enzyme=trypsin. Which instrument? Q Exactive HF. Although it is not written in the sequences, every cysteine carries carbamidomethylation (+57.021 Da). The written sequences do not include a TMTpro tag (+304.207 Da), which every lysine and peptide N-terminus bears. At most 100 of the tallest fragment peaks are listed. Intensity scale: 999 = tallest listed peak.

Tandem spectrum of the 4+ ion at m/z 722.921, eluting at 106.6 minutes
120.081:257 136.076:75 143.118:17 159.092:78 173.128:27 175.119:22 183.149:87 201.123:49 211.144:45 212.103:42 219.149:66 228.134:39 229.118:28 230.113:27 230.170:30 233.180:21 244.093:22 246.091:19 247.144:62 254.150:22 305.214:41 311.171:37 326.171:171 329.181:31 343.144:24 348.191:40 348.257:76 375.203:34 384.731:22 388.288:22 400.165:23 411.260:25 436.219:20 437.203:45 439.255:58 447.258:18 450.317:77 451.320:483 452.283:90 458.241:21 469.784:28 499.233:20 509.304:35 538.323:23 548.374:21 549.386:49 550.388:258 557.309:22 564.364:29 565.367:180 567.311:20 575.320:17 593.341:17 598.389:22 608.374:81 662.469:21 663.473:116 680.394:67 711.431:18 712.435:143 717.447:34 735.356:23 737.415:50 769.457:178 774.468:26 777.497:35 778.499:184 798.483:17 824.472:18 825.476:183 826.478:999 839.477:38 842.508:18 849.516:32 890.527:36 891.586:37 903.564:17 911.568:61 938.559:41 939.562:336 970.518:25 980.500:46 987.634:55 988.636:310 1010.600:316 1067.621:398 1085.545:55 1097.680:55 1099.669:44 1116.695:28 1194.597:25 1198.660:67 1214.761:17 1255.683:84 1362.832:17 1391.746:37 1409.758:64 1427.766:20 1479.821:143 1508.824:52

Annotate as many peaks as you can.
120.081 → imm(F)
173.128 → int. TV-CO
183.149 → int. PL-CO
201.123 → int. TV
211.144 → int. PL
212.103 → int. GAT-H2O
219.149 → int. VF-CO
228.134 → int. VQ
229.118 → int. LD
230.113 → int. GAT
246.091 → int. GMG
247.144 → int. VF
305.214 → whole tag
326.171 → int. PLD
329.181 → int. GATV
348.191 → int. TVF
375.203 → int. FVQ
439.255 → int. PLDL
447.258 → int. TVFV
451.320 → y1+
452.283 → b1+
538.323 → int. PLDLV
550.388 → y2+
565.367 → b2+
663.473 → y3+
712.435 → b3+
769.457 → b4+
778.499 → y4+
798.483 → a5+
826.478 → b5+
891.586 → y5+
911.568 → a6+
939.562 → b6+
988.636 → y6+
1010.600 → b7+
1067.621 → b8+
1099.669 → y7-NH3+
1116.695 → y7+
1198.660 → b9+
1255.683 → b10+
1362.832 → y9+
1409.758 → b12-H2O+
1427.766 → b12+
1508.824 → b13-H2O+

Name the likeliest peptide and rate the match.
FLFGGLAGMGATVFVQPLDLVK
Estimated probability: 0.99

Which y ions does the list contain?
y1, y2, y3, y4, y5, y6, y7 and y9.

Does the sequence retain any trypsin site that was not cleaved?
Zero missed sites.

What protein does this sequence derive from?
Mitochondrial 2-oxoglutarate/malate carrier protein (Slc25a11, A6HG73), residues 25 to 46.

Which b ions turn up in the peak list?
b1, b2, b3, b4, b5, b6, b7, b8, b9, b10 and b12.